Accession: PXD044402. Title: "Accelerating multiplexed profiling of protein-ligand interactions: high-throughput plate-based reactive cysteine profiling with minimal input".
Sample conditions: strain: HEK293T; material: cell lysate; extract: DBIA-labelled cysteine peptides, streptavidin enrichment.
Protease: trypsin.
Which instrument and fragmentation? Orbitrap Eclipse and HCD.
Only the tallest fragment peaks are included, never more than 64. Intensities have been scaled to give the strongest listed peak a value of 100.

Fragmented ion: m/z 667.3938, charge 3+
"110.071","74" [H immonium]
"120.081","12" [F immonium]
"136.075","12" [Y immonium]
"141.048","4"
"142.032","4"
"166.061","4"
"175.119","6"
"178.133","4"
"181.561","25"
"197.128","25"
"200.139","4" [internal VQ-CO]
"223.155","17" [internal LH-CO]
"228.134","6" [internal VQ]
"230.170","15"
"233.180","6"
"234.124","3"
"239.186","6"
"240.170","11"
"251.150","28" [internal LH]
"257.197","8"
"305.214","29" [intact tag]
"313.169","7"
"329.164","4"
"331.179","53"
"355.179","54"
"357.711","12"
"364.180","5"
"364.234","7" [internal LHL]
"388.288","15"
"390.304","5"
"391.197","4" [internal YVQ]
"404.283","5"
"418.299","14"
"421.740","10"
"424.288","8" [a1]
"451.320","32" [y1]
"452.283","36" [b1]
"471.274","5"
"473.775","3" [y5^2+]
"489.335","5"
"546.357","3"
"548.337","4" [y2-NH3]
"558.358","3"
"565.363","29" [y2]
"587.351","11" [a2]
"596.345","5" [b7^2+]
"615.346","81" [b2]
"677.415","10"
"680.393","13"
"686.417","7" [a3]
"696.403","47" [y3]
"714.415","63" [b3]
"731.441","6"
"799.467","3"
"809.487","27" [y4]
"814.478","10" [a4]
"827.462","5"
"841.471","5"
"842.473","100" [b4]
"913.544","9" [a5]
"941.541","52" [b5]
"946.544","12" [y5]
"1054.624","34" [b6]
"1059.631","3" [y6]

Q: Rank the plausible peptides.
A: (+304.21)-FYVQVLHLMNK(+304.21)
Est. probability: 99%
Other contenders: none

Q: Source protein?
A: RNA-binding region-containing protein 3 (RNPC3, Q96LT9), residues 182 to 192.

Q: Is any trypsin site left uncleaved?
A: No.

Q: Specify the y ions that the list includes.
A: y1, y2, y3, y4, y5 and y6.